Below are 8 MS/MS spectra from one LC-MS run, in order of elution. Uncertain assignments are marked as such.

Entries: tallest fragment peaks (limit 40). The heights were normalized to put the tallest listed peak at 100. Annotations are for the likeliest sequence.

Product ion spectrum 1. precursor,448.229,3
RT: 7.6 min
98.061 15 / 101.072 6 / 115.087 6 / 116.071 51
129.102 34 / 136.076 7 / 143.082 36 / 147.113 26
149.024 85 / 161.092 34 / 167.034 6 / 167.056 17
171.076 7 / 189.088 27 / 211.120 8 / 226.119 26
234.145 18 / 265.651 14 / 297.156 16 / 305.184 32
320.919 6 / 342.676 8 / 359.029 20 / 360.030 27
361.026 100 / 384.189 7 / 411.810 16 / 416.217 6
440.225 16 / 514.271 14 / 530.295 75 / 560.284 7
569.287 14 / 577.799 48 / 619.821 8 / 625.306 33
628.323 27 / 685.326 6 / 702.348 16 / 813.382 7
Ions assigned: 147.113: y1 +K, 234.145: y2 +S, 305.184: y3 +A, 530.295: y5 +PQ, 265.651: y5++, 577.799: y11++, 628.323: y12++ +T, 189.088: b2 +ST, 685.326: b7, 813.382: b8 +Q, 129.102: y1-H2O, 569.287: y11-NH3++, 171.076: b2-H2O, 161.092: a2, 297.156: int. PQA, 384.189: int. PQAS, 440.225: int. ARPN[Deamidated], 101.072: Q immonium
Peptide: STARPN[Deamidated]GQPQASK
Posterior probability: 0.90
Modified residues: deamidation on N6
Calculated monoisotopic mass: 1341.6637 Da
Matched intensity: 44%
Protein match: Ras-related protein Rab-5B (RAB5B, P61020)
Species: Homo sapiens

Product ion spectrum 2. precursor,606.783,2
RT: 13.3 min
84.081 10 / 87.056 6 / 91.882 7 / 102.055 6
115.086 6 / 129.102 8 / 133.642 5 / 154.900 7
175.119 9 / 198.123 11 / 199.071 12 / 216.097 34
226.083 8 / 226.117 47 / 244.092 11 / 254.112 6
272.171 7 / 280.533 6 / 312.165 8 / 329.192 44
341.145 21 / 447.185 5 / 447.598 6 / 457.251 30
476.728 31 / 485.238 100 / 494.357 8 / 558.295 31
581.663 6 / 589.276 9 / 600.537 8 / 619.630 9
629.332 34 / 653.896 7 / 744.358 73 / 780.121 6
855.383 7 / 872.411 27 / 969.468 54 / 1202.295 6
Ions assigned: 175.119: y1 +R, 329.192: y3 +PG, 457.251: y5 +GA, 558.295: y6 +T, 629.332: y7 +A, 744.358: y8 +N[Deamidated], 872.411: y9 +Q, 969.468: y10 +P, 485.238: y10++, 244.092: b2 +NE, 341.145: b3 +P, 312.165: y3-NH3, 855.383: y9-NH3, 476.728: y10-NH3++, 226.083: b2-H2O, 87.056: a1, 216.097: a2, 198.123: int. PQ-CO, 226.117: int. PQ, 102.055: E immonium
Peptide: NEPQN[Deamidated]ATGAPGR
Posterior probability: 0.99
Modified residues: deamidation on N5
Calculated monoisotopic mass: 1211.5531 Da
Matched intensity: 80%
Protein match: Ras-related protein Rab-5C (RAB5C, P51148)
Species: Homo sapiens

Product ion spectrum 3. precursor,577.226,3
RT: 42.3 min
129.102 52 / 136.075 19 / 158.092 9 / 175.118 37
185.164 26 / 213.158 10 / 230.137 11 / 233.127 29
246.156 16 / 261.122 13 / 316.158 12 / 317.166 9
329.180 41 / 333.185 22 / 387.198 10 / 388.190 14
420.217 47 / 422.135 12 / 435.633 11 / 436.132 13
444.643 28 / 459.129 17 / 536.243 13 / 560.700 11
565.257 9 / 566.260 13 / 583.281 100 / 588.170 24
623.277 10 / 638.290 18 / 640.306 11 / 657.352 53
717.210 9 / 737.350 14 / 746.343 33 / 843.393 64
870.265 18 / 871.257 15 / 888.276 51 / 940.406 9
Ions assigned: 175.118: y1 +R, 246.156: y2 +A, 333.185: y3 +S, 420.217: y4 +S, 583.281: y5 +Y, 746.343: y6 +Y, 843.393: y7 +P, 158.092: y1-NH3, 316.158: y3-NH3, 940.406: y8-NH3, 387.198: b3-H2O, 233.127: int. PY-CO, 261.122: int. PY, 136.075: Y immonium
Peptide: KFEEEGNPYYSSAR with an iron(III) ion in place of three protons (+52.911 Da) (unlocalised)
Posterior probability: 0.90
Protein match: Methylcrotonoyl-CoA carboxylase beta chain, mitochondrial (MCCC2, Q9HCC0)
Species: Homo sapiens

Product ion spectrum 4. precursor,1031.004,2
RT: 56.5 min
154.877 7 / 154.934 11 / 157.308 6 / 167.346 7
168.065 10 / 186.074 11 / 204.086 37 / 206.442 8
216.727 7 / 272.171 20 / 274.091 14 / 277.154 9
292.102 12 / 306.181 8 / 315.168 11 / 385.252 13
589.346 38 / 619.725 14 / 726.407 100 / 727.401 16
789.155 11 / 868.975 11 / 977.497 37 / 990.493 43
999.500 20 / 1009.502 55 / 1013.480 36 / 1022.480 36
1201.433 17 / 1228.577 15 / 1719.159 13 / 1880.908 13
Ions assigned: 272.171: y2 +PR, 385.252: y3 +L, 589.346: y5 +GF, 726.407: y6 +H, 277.154: b2 +YL
Peptide: YLATASTM[Oxidation]DHARHGFLPR picked at isotope +1
Posterior probability: 0.70

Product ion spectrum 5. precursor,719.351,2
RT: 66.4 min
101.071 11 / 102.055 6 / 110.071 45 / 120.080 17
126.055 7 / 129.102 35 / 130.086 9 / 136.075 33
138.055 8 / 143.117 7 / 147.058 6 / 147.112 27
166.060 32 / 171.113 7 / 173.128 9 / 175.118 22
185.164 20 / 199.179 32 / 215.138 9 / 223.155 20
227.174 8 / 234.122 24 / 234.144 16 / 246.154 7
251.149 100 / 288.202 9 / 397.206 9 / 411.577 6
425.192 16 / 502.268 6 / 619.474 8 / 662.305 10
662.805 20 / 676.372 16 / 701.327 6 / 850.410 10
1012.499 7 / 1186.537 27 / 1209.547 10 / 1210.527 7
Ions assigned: 147.112: y1 +K, 234.144: y2 +S, 397.206: y3 +Y, 1012.499: y8, 1186.537: y9 +C[Propionamide], 662.305: y10++ +H, 251.149: b2 +LH, 425.192: b3 +C[Propionamide], 129.102: y1-H2O, 130.086: y1-NH3, 223.155: a2, 215.138: int. LT, 101.071: Q immonium, 110.071: H immonium, 136.075: Y immonium, 662.805: y10++ M+1
Peptide: LHC[Propionamide]WSLTQYSK picked at isotope +1
Posterior probability: 0.99
Modified residues: propionamide on C3
Calculated monoisotopic mass: 1435.6918 Da
Matched intensity: 58%
Protein match: Glycogenin-1 (GYG1, P46976)
Species: Homo sapiens

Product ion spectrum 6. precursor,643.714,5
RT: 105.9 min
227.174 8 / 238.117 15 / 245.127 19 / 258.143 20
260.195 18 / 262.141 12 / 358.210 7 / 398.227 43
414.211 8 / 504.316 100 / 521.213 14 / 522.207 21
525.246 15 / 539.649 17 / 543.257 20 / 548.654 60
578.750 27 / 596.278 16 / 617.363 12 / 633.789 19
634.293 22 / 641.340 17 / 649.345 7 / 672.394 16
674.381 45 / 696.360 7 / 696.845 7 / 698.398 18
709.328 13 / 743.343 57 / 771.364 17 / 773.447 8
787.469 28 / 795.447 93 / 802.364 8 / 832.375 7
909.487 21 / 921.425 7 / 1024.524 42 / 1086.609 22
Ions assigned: 260.195: y2 +IK, 504.316: y4 +PF, 698.398: y6 +GH, 795.447: y7 +P, 398.227: y7++, 909.487: y8 +N, 1024.524: y9 +D, 641.340: y12++ +TGV, 696.360: y13-H2O++, 696.845: y13-NH3++, 258.143: int. TGV, 358.210: int. PFI, 543.257: int. PTGWT, 649.345: int. PGHPFI
Peptide: C[Propionamide]DKTTPTGWTLDQC[Propionamide]IQTGVDNPGHPFIK
Posterior probability: 0.90
Modified residues: propionamide on C1 and propionamide on C14
Calculated monoisotopic mass: 3213.5223 Da
Matched intensity: 45%
Protein match: Creatine kinase U-type, mitochondrial (CKMT1A, P12532)
Species: Homo sapiens
Peptide ends: one end was not made by the enzyme

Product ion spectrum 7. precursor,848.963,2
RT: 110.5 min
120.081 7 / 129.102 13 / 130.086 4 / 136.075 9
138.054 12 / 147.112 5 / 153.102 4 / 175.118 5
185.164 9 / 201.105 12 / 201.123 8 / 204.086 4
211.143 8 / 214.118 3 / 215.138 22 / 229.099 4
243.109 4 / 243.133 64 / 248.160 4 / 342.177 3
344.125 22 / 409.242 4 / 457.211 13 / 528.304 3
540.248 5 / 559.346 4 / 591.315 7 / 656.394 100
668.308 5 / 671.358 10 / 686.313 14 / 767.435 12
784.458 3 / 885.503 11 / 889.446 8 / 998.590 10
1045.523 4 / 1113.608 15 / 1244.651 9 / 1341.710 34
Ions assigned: 147.112: y1 +K, 248.160: y2 +T, 559.346: y5 +PTI, 656.394: y6 +P, 784.458: y7 +Q, 885.503: y8 +T, 998.590: y9 +L, 1113.608: y10 +D, 1244.651: y11 +M, 1341.710: y12 +P, 671.358: y12++, 243.133: b2 +IE, 129.102: y1-H2O, 130.086: y1-NH3, 767.435: y7-NH3, 215.138: a2, 201.105: int. PM-CO, 211.143: int. IP, 229.099: int. PM, 344.125: int. PMD, 409.242: int. PPTI, 457.211: int. IPMD, 686.313: int. PMDLTQ
Peptide: IEIPMDLTQPPTITK
Posterior probability: 0.99
Modified residues: none
Calculated monoisotopic mass: 1695.9117 Da
Matched intensity: 80%
Peptide ends: one end was not made by the enzyme

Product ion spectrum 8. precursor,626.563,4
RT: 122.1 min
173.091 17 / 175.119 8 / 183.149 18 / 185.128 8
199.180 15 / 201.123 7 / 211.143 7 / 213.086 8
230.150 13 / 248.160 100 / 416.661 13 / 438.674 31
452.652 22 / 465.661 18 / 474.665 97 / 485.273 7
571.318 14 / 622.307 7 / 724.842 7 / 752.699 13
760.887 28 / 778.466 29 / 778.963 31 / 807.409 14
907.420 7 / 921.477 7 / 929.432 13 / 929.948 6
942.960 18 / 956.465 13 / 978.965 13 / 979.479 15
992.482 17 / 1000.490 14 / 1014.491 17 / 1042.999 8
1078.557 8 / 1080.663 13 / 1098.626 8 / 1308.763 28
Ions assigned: 248.160: y2 +TK, 778.466: y14++, 173.091: b2 +TA, 929.432: b17++, 978.965: b18++ +V, 1014.491: b19++ +A, 230.150: y2-H2O, 622.307: precursor-NH3++++, 778.963: y14++ M+1
Peptide: TATESFASDPILYRPVAVALDTK plus a calcium ion in place of two protons (+37.947 Da), site not determined
Posterior probability: 0.40

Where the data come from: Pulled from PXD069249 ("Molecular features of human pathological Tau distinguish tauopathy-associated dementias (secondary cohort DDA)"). Source species: Homo sapiens. Conditions of this sample: material: brain tissue, Brodmann area 39; extract: sarkosyl-insoluble fraction; clinical group: corticobasal degeneration. The enzyme used for digestion was trypsin. The mass spectrometer used was Q Exactive HF, with HCD as the fragmentation method.